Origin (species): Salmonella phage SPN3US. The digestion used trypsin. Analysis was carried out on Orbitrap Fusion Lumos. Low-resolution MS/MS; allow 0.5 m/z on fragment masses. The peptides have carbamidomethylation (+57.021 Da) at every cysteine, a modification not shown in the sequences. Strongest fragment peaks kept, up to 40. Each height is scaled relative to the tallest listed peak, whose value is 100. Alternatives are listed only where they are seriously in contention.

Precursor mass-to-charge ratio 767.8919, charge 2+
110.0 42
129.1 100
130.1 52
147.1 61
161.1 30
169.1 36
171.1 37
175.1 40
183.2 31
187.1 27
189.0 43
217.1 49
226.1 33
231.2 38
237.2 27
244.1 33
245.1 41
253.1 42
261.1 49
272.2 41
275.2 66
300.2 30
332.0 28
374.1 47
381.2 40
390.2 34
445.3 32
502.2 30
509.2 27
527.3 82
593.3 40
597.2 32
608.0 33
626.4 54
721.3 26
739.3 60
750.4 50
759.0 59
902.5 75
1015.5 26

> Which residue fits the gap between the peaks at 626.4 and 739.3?
The spacing of 112.9 matches leucine or isoleucine (L/I), whose residue mass is 113.1.

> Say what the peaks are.
  147.1 y1
  275.2 y2
  390.2 y3
  527.3 y4
  626.4 y5
  739.3 y6
  902.5 y7
  1015.5 y8
  189.0 b2
  129.1 y1-H2O
  509.2 y4-H2O
  721.3 y6-H2O
  171.1 b2-H2O
  272.2 b3-H2O
  502.2 b5-H2O
  161.1 a2
  759.0 precursor-H2O^2+
  110.0 Imm-H

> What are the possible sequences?
STTDDLYLVHDKK
Assignment confidence: 99%

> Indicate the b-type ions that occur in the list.
b2.

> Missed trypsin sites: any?
1; cleavage was missed after K12.